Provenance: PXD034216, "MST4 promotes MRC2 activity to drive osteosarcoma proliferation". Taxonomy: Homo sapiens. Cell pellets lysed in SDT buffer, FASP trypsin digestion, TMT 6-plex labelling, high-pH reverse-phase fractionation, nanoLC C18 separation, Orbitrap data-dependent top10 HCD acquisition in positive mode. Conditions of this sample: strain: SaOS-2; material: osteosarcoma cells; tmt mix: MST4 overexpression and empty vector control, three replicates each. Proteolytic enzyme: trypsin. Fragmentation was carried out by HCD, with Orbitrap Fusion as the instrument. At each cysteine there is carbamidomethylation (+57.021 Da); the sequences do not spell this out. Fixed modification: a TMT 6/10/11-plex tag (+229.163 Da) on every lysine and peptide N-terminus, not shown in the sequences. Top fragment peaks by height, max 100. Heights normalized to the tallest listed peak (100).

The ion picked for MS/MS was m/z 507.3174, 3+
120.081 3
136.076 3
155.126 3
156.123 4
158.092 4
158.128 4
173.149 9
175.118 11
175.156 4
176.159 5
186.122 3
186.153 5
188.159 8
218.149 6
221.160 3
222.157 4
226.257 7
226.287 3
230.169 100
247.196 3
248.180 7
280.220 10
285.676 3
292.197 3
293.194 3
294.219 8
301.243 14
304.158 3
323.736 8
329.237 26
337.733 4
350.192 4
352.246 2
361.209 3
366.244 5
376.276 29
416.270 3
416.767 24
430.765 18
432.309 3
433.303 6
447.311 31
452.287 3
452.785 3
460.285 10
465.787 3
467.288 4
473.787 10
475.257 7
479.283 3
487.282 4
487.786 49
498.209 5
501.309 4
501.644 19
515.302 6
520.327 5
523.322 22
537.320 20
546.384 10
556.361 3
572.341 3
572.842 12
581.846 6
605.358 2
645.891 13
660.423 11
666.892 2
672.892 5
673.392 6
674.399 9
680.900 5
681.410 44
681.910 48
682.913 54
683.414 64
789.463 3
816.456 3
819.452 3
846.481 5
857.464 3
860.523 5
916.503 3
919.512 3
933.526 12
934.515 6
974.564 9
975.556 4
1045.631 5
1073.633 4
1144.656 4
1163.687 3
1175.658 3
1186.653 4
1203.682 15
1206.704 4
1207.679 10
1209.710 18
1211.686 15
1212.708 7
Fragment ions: whole tag 230.169; b1++ 294.219; b2++ 337.733; b3++ 366.244; y1 376.276; b4++ 430.765; y2 447.311; b5++ 487.786; precursor-H2O+++ 501.309; precursor-NH3+++ 501.644; b6++ 537.320; y3 546.384; b7++ 572.842; y4 660.423; y5 789.463; y6 846.481; b4 860.523; y7 933.526; b5 974.564; a6 1045.631; b6 1073.633
ID: KSGENVAK [0.99]
Mods: only the fixed ones; Chemical formula: C58[13C]12H121N14[15N]3O19; Theoretical neutral mass: 1518.9338 Da; Precursor error: -2.3 ppm; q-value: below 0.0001; Protein: Small ribosomal subunit protein mS39 (PTCD3, Q96EY7); Location: 111-118; Protein's organism: Homo sapiens; Observed mass: 1518.930 Da